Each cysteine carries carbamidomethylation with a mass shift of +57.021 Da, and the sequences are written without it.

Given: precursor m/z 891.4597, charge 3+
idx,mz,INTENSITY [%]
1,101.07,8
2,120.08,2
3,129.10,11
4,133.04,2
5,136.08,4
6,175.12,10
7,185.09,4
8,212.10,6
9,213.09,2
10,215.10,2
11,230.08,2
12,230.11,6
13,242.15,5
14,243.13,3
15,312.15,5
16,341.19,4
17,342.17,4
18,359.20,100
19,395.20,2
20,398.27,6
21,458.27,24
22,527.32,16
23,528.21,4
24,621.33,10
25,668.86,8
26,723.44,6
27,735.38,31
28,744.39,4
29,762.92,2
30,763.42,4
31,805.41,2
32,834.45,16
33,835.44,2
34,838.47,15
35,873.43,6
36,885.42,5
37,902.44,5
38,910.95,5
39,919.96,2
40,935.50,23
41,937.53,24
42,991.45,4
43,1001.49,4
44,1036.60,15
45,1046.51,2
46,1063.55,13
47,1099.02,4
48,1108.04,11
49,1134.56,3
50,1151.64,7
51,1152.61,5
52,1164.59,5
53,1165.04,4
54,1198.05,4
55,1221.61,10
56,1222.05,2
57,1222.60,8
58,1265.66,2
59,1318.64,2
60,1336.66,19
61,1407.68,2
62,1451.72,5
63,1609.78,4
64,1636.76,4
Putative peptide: KGLVEPVDVVDNADGTQTVNYVPSR (high, 99%)
PTMs: none
Formula: C115H186N32O41
Calculated mass: 2671.3453 Da
Error: +4.5 ppm
Matched intensity: 76%
Bond coverage: 18 of 24
Source protein: Filamin-A (FLNA, P21333)
Residues: 1491-1515
Species: Homo sapiens
Measured neutral mass: 2671.357 Da
Residues the ladder does not order: K1-V4, P6-V7, D11-N12, P23-S24
Peaks accounted for: {"359.20": "y3", "735.38": "y6", "458.27": "y4", "937.53": "b9", "935.50": "y8", "834.45": "y7", "527.32": "b5", "1036.60": "b10", "838.47": "b8", "1063.55": "y9", "1108.04": "b21²⁺", "621.33": "y5", "175.12": "y1", "1221.61": "y11", "668.86": "b13²⁺", "101.07": "Q immonium", "212.10": "internal TQ-H2O", "398.27": "b4", "230.11": "internal TQ", "723.44": "b7", "910.95": "b18-H2O²⁺", "1451.72": "b14", "312.15": "internal PVD", "1164.59": "y10", "136.08": "Y immonium", "341.19": "y3-H2O", "342.17": "y3-NH3", "185.09": "internal PS", "1636.76": "y15", "230.08": "internal DN", "1407.68": "y13", "1265.66": "b12", "919.96": "b18²⁺", "1318.64": "y12-H2O", "805.41": "b16²⁺", "215.10": "internal VD"}

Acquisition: Species of origin: Homo sapiens. Sample details: fraction: 02. The data were collected using HCD fragmentation.